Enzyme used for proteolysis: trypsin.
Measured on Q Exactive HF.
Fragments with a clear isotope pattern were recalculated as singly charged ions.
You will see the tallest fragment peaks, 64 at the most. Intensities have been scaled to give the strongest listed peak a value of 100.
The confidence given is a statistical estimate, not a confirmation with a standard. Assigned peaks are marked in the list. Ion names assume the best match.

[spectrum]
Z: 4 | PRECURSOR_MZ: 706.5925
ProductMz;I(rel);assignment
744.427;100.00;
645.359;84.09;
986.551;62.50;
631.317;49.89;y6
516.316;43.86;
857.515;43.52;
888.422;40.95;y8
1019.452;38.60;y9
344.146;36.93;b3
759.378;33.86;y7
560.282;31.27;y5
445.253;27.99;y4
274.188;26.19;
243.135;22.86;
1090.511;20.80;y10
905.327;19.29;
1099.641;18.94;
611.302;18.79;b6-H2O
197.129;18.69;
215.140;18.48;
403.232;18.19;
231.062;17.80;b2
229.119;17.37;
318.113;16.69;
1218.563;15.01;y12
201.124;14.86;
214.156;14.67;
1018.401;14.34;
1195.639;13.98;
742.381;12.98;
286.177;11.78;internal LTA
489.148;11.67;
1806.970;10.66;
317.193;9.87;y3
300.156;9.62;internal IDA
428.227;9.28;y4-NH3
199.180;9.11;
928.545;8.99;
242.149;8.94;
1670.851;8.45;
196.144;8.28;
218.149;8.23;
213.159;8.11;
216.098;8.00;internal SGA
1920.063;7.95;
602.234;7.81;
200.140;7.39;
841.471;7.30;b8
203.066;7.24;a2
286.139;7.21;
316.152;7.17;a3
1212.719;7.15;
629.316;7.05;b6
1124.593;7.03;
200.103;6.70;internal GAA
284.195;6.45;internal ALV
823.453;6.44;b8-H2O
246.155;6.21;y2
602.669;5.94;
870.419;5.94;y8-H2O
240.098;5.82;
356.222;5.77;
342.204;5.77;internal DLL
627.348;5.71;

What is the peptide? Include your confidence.
#1 DDLLTALVIDAYNTSGAAMEQADQAAR, very high, 99%

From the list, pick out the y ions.
y2, y3, y4, y5, y6, y7, y8, y9, y10 and y12.